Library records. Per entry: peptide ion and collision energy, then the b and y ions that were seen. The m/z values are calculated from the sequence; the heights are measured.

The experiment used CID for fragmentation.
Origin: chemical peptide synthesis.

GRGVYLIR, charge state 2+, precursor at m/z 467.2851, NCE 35
175.119 86 y1
185.614 4 b4²⁺
214.130 2 b2
271.151 20 b3
288.203 7 y2
323.687 5 b6²⁺
360.724 1 y6²⁺
370.220 8 b4
380.229 2 b7²⁺
401.287 7 y3
533.283 40 b5
564.350 15 y4
646.367 100 b6
663.419 5 y5
720.440 24 y6
759.451 86 b7

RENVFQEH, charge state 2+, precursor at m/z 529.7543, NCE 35
156.077 23 y1
250.135 1 b4²⁺
285.119 11 y2
286.151 4 b2
323.669 3 b5²⁺
387.698 3 b6²⁺
400.194 4 b3
413.178 5 y3
451.704 7 y7²⁺
499.262 25 b4
560.246 11 y4
646.331 22 b5
659.315 3 y5
773.358 3 y6
774.389 53 b6
903.432 100 b7

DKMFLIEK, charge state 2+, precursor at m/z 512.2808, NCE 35
147.113 1 y1
244.129 10 b2
276.155 6 y2
374.707 2 b6²⁺
375.170 12 b3
389.239 7 y3
390.720 2 y6²⁺
439.228 2 b7²⁺
454.767 76 y7²⁺
502.324 18 y4
522.238 4 b4
635.322 6 b5
649.392 51 y5
748.406 11 b6
780.432 100 y6
877.449 9 b7

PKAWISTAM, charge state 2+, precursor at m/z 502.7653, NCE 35
150.058 16 y1
221.095 34 y2
226.155 12 b2
242.139 15 b4²⁺
297.192 7 b3
298.681 1 b5²⁺
322.143 10 y3
342.197 1 b6²⁺
392.721 5 b7²⁺
409.175 46 y4
428.240 39 b8²⁺
454.239 5 y8²⁺
483.271 31 b4
522.259 15 y5
596.355 100 b5
683.388 22 b6
708.339 7 y6
779.376 8 y7
784.435 35 b7
855.472 61 b8
907.471 4 y8

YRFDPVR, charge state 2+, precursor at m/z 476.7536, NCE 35
175.119 8 y1
320.172 2 b2
371.240 99 y3
467.240 8 b3
582.267 100 b4
633.336 3 y5
778.388 7 b6

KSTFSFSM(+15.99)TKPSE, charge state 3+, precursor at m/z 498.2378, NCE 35
148.060 30 y1
216.134 6 b2
235.092 12 y2
276.145 6 b5²⁺
281.148 6 y5²⁺
317.182 6 b3
332.145 61 y3
349.679 6 b6²⁺
354.665 42 y6²⁺
393.195 42 b7²⁺
398.181 100 y7²⁺
460.240 42 y4
464.250 33 b4
466.713 39 b8²⁺
471.715 67 y8²⁺
515.232 18 y9²⁺
517.237 12 b9²⁺
551.282 36 b5
561.288 76 y5
581.284 82 b10²⁺
588.766 15 y10²⁺
629.810 12 b11²⁺
639.290 15 y11²⁺
673.326 82 b12²⁺
682.806 18 y12²⁺
698.351 88 b6
708.323 33 y6
785.383 24 b7
795.355 18 y7
1033.466 3 b9

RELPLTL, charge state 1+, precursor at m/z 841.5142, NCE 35
286.151 39 b2
346.234 2 y3
399.235 62 b3
443.286 59 y4
496.288 5 b4
556.370 22 y5
609.372 33 b5
685.413 3 y6
710.420 100 b6

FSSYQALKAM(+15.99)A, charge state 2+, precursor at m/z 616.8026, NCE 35
235.108 10 b2
237.090 9 y2
308.127 25 y3
310.675 5 y6²⁺
322.140 6 b3
374.705 24 y7²⁺
436.222 92 y4
456.236 10 y8²⁺
463.243 5 b8²⁺
485.203 56 b4
498.761 20 b9²⁺
499.752 32 y9²⁺
543.268 15 y10²⁺
549.307 60 y5
572.279 100 b10²⁺
620.344 6 y6
684.299 17 b6
748.402 51 y7
797.383 58 b7
911.466 22 y8
925.478 29 b8
996.515 34 b9
998.498 29 y9
1085.530 4 y10